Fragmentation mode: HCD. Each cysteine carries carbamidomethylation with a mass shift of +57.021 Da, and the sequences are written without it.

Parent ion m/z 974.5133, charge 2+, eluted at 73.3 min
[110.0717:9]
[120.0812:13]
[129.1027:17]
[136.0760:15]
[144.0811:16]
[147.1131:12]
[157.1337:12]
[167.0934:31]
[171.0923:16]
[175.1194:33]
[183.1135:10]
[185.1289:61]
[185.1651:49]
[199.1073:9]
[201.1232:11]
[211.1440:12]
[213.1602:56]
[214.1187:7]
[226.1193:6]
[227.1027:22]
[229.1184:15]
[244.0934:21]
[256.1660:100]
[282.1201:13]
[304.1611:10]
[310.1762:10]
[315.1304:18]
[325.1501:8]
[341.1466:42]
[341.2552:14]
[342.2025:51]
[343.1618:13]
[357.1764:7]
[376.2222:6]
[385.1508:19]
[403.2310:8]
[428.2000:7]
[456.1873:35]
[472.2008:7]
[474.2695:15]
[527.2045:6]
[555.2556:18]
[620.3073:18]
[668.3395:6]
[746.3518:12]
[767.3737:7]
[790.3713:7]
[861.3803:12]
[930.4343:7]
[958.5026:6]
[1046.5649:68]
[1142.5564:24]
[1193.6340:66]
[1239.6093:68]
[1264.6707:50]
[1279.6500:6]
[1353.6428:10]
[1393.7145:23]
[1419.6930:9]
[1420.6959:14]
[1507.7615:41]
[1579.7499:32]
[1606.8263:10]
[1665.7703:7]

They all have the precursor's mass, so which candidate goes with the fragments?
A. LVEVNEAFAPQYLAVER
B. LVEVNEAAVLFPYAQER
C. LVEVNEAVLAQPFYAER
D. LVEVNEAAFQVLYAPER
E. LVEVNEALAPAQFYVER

LVEVNEAFAPQYLAVER (A). Number of matched b and y ions: 12 for A, 9 for B, 9 for C, 9 for D and 10 for E.

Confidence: 99%
Assignments:
- y1, 175.1194
- y2, 304.1611
- y3, 403.2310
- y4, 474.2695
- y9, 1046.5649
- y10, 1193.6340
- y11, 1264.6707
- y12, 1393.7145
- y13, 1507.7615
- y14, 1606.8263
- b2, 213.1602
- b3, 342.2025
- y8-NH3, 958.5026
- a2, 185.1651
- internal-NEA, 315.1304
- internal-EVN-H2O, 325.1501
- internal-EVN, 343.1618
- immonium F, 120.0812
- immonium Y, 136.0760